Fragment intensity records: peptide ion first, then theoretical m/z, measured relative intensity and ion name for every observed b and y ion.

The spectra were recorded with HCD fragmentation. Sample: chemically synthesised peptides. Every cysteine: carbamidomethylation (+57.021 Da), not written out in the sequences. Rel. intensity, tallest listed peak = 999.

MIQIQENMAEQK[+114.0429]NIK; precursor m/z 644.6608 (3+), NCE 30
147.113 320 y1
245.132 559 b2
260.197 180 y2
373.190 739 b3
374.240 270 y3
472.762 70 y7++
486.274 140 b4
538.282 120 y8++
595.303 200 y9++
614.333 80 b5
616.378 390 y4
659.825 150 y10++
723.854 380 y11++
743.376 130 b6
744.436 460 y5
780.396 460 y12++
844.425 380 y13++
857.419 210 b7
873.479 819 y6
900.967 100 y14++
944.516 999 y7
988.459 70 b8
1075.556 390 y8
1189.599 300 y9
1318.642 330 y10
1446.701 180 y11

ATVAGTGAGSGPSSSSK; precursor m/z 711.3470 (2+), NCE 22
173.092 83 b2
234.145 42 y2
272.160 166 b3
321.177 125 y3
343.198 416 b4
400.219 125 b5
408.209 83 y4
501.267 125 b6
558.288 83 b7
575.770 458 y14++
592.294 125 y6
625.305 541 y15++
629.325 166 b8
649.315 375 y7
686.347 83 b9
736.347 208 y8
773.379 125 b10
793.369 791 y9
864.406 291 y10
921.427 791 y11
1022.475 375 y12
1079.496 999 y13
1150.533 458 y14
1249.602 42 y15

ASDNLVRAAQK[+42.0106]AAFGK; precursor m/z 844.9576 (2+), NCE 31
147.113 290 y1
204.134 819 y2
351.203 999 y3
422.240 480 y4
493.277 340 y5
501.230 60 b5
598.823 989 b11++
634.341 370 b12++
663.382 170 y6
669.860 130 b13++
708.410 509 y13++
756.400 150 b7
791.441 40 y7
809.439 40 y15++
827.437 190 b8
862.478 50 y8
898.474 230 b9
933.515 40 y9
1026.533 430 b10
1089.616 170 y10
1188.685 60 y11
1196.638 320 b11
1267.675 460 b12
1338.712 709 b13
1485.781 470 b14
1542.802 160 b15

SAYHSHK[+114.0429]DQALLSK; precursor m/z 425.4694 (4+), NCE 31
147.113 390 y1
159.076 270 b2
174.118 30 y3++
230.660 40 y4++
234.145 999 y2
322.140 30 b3
342.148 20 b6++
347.229 859 y3
413.855 20 b10+++
459.199 70 b4
459.913 110 y11+++
460.313 310 y4
463.217 40 b7++
508.790 20 y8++
514.267 150 y12+++
520.731 90 b8++
531.350 130 y5
537.946 60 y13+++
546.231 40 b5
584.760 150 b9++
620.279 290 b10++
659.409 40 y6
676.821 50 b11++
683.290 50 b6
689.365 80 y11++
774.436 60 y7
1016.573 10 y8
1040.454 10 b8

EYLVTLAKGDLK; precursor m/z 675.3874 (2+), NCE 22
147.113 140 y1
260.197 979 y2
293.113 500 b2
375.224 10 y3
406.197 490 b3
423.258 20 y8++
432.245 130 y4
472.792 120 y9++
505.266 170 b4
529.334 400 y10++
560.340 110 y5
606.313 80 b5
610.866 100 y11++
631.377 320 y6
719.397 50 b6
744.461 250 y7
790.435 60 b7
845.509 999 y8
944.578 579 y9
1057.662 230 y10
1090.578 719 b10
1203.662 90 b11

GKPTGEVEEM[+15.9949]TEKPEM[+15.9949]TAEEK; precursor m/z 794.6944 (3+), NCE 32
147.113 148 y1
186.124 777 b2
276.155 321 y2
405.198 111 y3
475.710 99 y8++
476.235 136 y4
539.758 99 y9++
570.288 37 b6
577.283 86 y5
669.357 49 b7
724.318 111 y6
728.321 99 y12++
792.842 136 y13++
798.399 49 b8
853.361 37 y7
857.363 197 y14++
906.898 259 y15++
927.442 74 b9
950.414 789 y8
971.419 86 y16++
999.930 604 y17++
1050.453 555 y18++
1074.477 37 b10
1078.509 160 y9
1098.980 999 y19++
1175.525 37 b11
1207.551 62 y10
1304.568 62 b12
1308.599 86 y11
1455.634 25 y12

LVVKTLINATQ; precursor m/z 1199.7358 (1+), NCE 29
147.076 20 y1
213.160 210 b2
248.124 50 y2
312.228 150 b3
319.161 10 y3
433.204 50 y4
440.323 230 b4
541.371 470 b5
546.288 40 y5
654.455 819 b6
659.372 50 y6
760.420 90 y7
767.539 999 b7
881.582 250 b8
888.515 240 y8
952.619 500 b9
987.583 150 y9
1053.667 340 b10
1086.652 20 y10

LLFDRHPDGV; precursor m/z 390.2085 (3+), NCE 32
118.086 360 y1
175.108 270 y2
227.175 180 b2
290.135 190 y3
340.677 70 y6++
387.187 999 y4
398.191 60 y7++
471.725 589 y8++
497.759 90 b8++
524.246 90 y5
528.267 819 y9++
645.372 170 b5
782.431 190 b6
795.374 789 y7
942.443 539 y8

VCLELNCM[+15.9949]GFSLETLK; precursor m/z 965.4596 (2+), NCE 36
147.113 160 y1
260.106 999 b2
260.197 130 y2
361.245 240 y3
373.190 290 b3
490.287 160 y4
502.233 150 b4
603.371 140 y5
615.317 10 b5
690.403 270 y6
837.472 70 y7
894.493 240 y8
1041.529 60 y9
1201.559 90 y10
1315.602 100 y11
1428.686 20 y12

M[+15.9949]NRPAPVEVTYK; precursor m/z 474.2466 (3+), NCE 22
147.113 64 y1
209.597 32 b3++
258.123 64 b4++
293.642 774 b5++
310.176 97 y2
342.168 419 b6++
391.703 193 b7++
411.224 161 y3
418.232 999 y7++
456.224 161 b8++
502.277 32 y9++
510.292 290 y4
580.327 64 y10++
586.277 999 b5
637.349 129 y11++
639.335 838 y5
738.403 354 y6
782.398 97 b7
835.456 580 y7
911.440 32 b8

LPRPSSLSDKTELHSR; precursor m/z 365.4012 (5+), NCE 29
175.119 190 y1
200.109 390 y3++
256.651 260 y4++
262.151 649 y2
319.685 40 b6++
321.172 40 y5++
358.184 170 y9+++
371.696 200 y6++
399.210 729 y3
435.743 460 y7++
477.256 40 b9++
493.257 220 y8++
512.294 539 y4
536.773 889 y9++
538.285 80 y14+++
593.315 100 y10++
636.831 40 y11++
638.362 310 b6
641.337 549 y5
656.349 40 b12++
680.347 40 y12++
742.384 999 y6
870.479 140 y7
985.506 30 y8

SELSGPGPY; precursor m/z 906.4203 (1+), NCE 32
217.082 90 b2
279.134 999 y2
330.166 50 b3
336.155 340 y3
417.198 20 b4
433.208 909 y4
490.230 400 y5
577.262 90 y6
628.294 30 b7
690.346 50 y7
725.346 20 b8

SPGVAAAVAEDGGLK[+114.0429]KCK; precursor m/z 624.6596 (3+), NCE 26
147.113 120 y1
185.092 120 b2
242.114 130 b3
341.182 170 b4
412.219 70 b5
452.755 80 y7++
510.269 40 y8++
554.293 50 b7
574.790 60 y9++
610.309 150 y10++
659.843 100 y11++
695.361 200 y12++
730.880 410 y13++
766.398 999 y14++
815.933 170 y15++
844.443 589 y16++
904.503 50 y7